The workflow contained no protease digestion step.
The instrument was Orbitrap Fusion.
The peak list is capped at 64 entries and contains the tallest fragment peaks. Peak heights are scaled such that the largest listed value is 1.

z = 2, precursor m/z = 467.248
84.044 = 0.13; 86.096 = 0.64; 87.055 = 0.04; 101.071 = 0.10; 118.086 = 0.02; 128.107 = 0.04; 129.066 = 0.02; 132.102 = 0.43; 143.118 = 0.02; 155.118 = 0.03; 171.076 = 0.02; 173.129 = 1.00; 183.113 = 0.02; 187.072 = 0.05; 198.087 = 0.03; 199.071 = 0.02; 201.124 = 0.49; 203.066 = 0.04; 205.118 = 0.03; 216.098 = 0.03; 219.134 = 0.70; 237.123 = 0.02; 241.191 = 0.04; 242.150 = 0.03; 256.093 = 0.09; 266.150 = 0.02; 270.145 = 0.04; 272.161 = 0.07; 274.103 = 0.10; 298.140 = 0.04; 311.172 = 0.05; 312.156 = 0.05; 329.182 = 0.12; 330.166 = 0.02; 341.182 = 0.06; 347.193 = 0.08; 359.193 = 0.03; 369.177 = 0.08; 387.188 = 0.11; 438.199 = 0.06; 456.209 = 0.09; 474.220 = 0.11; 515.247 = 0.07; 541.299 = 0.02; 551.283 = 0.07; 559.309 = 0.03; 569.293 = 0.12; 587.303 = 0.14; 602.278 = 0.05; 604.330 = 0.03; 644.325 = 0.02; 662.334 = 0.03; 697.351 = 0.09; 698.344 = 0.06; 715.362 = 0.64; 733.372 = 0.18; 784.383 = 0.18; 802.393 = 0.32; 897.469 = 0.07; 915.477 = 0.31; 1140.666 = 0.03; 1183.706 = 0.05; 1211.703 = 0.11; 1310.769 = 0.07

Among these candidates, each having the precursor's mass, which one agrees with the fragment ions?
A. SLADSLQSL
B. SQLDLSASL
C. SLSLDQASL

SLADSLQSL, listed as A.

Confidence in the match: 0.99
Fragment matches: y1 (132.102), y2 (219.134), y3 (347.193), y6 (662.334), y7 (733.372), b2 (201.124), b3 (272.161), b4 (387.188), b5 (474.220), b6 (587.303), b7 (715.362), b8 (802.393), y3-H2O (329.182), y3-NH3 (330.166), y6-H2O (644.325), b2-H2O (183.113), b4-H2O (369.177), b5-H2O (456.209), b6-H2O (569.293), b7-H2O (697.351), b8-H2O (784.383), a2 (173.129), a4 (359.193), a6 (559.309), internal-AD (187.072), internal-QS-H2O (198.087), internal-DS (203.066), internal-QS (216.098), internal-LQ (242.150), internal-ADS-H2O (256.093), internal-ADS (274.103), immonium Q-NH3 (84.044), immonium L/I (86.096), immonium Q (101.071)